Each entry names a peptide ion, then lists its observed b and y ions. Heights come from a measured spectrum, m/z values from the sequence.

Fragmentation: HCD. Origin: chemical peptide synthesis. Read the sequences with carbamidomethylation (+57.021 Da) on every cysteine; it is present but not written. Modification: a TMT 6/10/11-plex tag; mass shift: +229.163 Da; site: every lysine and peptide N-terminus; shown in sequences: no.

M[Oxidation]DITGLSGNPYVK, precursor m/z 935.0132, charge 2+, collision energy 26
376.2757 999 y1
377.2056 160 b1
475.3441 310 y2
492.2325 480 b2
605.3166 310 b3
638.4075 30 y3
706.3643 180 b4
735.4603 879 y4
763.3857 100 b5
849.5032 130 y5
876.4698 280 b6
906.5247 280 y6
963.5018 110 b7
993.5566 430 y7
1020.5233 50 b8
1106.6407 90 y8
1134.5663 440 b9
1163.6622 330 y9
1264.7098 330 y10
1377.7939 300 y11
1394.6824 70 b11
1492.8209 120 y12
1493.7507 270 b12

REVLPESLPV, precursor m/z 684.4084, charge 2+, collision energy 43
215.1390 60 y2
328.2231 290 y3
386.2713 250 b1
412.7632 519 b5++
415.2551 60 y4
477.2845 999 b6++
515.3139 210 b2
520.8005 589 b7++
614.3823 250 b3
641.3505 20 y6
727.4664 420 b4
824.5192 50 b5
953.5618 330 b6
1040.5938 180 b7

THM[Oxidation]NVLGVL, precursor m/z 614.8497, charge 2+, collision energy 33
132.1019 10 y1
231.1703 40 y2
288.1918 10 y3
365.1812 709 b4++
401.2758 20 y4
414.7154 999 b5++
468.2768 100 b2
471.2574 220 b6++
499.7682 749 b7++
549.3024 60 b8++
614.3872 130 y6
729.3551 40 b4
828.4235 60 b5
941.5076 30 b6
998.5291 50 b7

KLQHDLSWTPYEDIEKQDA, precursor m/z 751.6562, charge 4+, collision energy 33
333.1405 166 y3
398.5851 67 b6+++
414.7890 67 b3++
483.3185 67 b4++
540.8319 766 b5++
555.6556 100 b10+++
597.3740 400 b6++
640.8900 733 b7++
690.3984 566 y4
733.9296 566 b8++
784.4535 999 b9++
819.4410 833 y5
891.1615 100 b16+++
914.5115 133 b11++
932.5250 133 y6
979.0328 133 b12++
1036.5463 466 b13++
1047.5520 233 y7
1176.5946 133 y8

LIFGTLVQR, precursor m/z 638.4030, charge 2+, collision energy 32
175.1190 639 y1
303.1775 70 y2
343.2543 949 b1
402.2459 50 y3
456.3383 589 b2
515.3300 50 y4
603.4067 240 b3
616.3777 360 y5
660.4282 110 b4
673.3992 330 y6
761.4759 450 b5
820.4676 829 y7
874.5599 649 b6
933.5516 999 y8
973.6284 519 b7
1101.6869 280 b8

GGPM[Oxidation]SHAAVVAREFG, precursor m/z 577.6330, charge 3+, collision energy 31
223.1077 50 y2
344.2131 120 b2
406.6998 769 b6++
442.2183 749 b7++
477.7369 539 b8++
508.2514 50 y4
527.2711 220 b9++
528.7829 130 y10++
572.2989 200 y11++
576.8053 90 b10++
579.2885 220 y5
588.3013 230 b4
612.3239 50 b11++
675.3333 290 b5
678.3569 480 y6
777.4254 529 y7
848.4625 999 y8
919.4996 709 y9
1056.5585 30 y10
1143.5906 20 y11

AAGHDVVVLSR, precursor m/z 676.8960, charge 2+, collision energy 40
175.1190 390 y1
262.1510 50 y2
301.2073 290 b1
341.1795 999 b5++
372.2444 150 b2
375.2350 70 y3
390.7137 869 b6++
429.2659 160 b3
440.2479 480 b7++
474.3035 70 y4
489.7821 90 b8++
566.3248 60 b4
573.3719 90 y5
672.4403 529 y6
681.3517 390 b5
780.4202 170 b6
787.4672 130 y7
879.4886 160 b7
924.5261 60 y8
978.5570 70 b8
981.5476 120 y9
1052.5847 140 y10

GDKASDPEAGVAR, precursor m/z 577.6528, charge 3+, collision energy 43
175.1190 370 y1
246.1561 50 y2
287.1917 30 b1
380.2419 40 b3++
402.2186 160 b2
415.7604 40 b4++
459.2765 50 b5++
473.2831 250 y5
516.7899 999 b6++
565.3163 30 b7++
602.3256 40 y6
629.8376 160 b8++
665.3562 100 b9++
693.8669 120 b10++
699.3784 909 y7
722.8833 10 y12++
743.4011 20 b11++
778.9197 20 b12++
814.4053 20 y8
901.4374 20 y9
972.4745 10 y10
1032.5726 20 b6

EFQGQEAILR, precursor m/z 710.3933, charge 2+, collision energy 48
175.1190 999 y1
288.2030 160 y2
359.2128 729 b1
401.2871 70 y3
472.3242 250 y4
506.2812 370 b2
601.3668 40 y5
634.3398 340 b3
691.3613 220 b4
729.4254 20 y6
786.4468 70 y7
819.4199 240 b5
914.5054 30 y8
948.4624 200 b6
1019.4995 70 b7
1061.5739 70 y9

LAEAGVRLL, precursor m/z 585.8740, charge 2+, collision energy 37
245.1860 133 y2
343.2543 400 b1
414.2914 200 b2
463.7847 999 b7++
520.3267 133 b8++
543.3340 466 b3
557.3770 67 y5
614.3711 200 b4
628.4141 533 y6
671.3926 666 b5
757.4567 133 y7
770.4610 266 b6
828.4938 599 y8

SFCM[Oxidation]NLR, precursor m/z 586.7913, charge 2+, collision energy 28
175.1190 999 y1
288.2030 170 y2
317.2022 310 b1
402.2459 70 y3
464.2707 160 b2
624.3013 230 b3
709.3120 40 y5
771.3367 90 b4
856.3804 80 y6
885.3796 190 b5
998.4637 140 b6